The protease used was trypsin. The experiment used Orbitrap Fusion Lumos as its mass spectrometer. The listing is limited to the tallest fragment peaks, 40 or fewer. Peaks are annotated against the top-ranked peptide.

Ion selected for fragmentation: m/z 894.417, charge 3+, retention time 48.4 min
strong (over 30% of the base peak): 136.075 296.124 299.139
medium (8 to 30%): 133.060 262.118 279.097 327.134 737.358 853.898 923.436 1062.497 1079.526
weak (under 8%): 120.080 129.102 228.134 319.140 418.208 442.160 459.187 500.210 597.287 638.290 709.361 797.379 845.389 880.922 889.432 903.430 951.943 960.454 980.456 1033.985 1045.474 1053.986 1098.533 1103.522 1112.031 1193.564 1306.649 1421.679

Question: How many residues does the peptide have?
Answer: 24 amino acid residues.

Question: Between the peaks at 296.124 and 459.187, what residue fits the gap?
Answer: They sit 163.063 apart, and that matches tyrosine (Y) (residue mass 163.063).

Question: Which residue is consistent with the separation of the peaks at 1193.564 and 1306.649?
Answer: Difference 113.085, in line with leucine or isoleucine (L/I) (residue mass 113.084).

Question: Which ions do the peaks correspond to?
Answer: 133.060: y1 +N, 296.124: y2 +Y, 459.187: y3 +Y, 638.290: b6, 737.358: b7 +V, 923.436: b8 +W, 980.456: b9 +G, 1079.526: b10 +V, 1193.564: b11 +N, 597.287: b11^2+, 1306.649: b12 +L, 1421.679: b13 +D, 853.898: b16^2+ +GNN, 903.430: b17^2+ +V, 960.454: b18^2+ +N, 1033.985: b19^2+ +F, 1062.497: b20^2+ +G, 1112.031: b21^2+ +V, 279.097: y2-NH3, 442.160: y3-NH3, 845.389: b16-NH3^2+, 951.943: b18-NH3^2+, 1053.986: b20-NH3^2+, 1103.522: b21-NH3^2+, 709.361: a7, 228.134: int. NL, 262.118: int. NF, 299.139: int. YY-CO, 319.140: int. NFG, 327.134: int. YY, 418.208: int. VNFG, 120.080: imm(F), 136.075: imm(Y)

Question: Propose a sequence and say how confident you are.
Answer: ADKDAHVWGVNLDGNNVNFGVYYN, probability 99%

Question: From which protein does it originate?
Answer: Outer membrane protein beta-barrel domain-containing protein (PIOMA14_I_1062, A0A0S3UJ82), residues 160 to 183 (not unique: other genes encoding it, 1).

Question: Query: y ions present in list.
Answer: y1, y2 and y3.

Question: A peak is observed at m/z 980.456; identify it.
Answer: The annotation at m/z 980.456 is b9, which stands for the first 9 residues (ADKDAHVWG), charge 1+.

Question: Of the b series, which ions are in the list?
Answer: b6, b7, b8, b9, b10, b11, b12, b13, b16, b17, b18, b19, b20 and b21.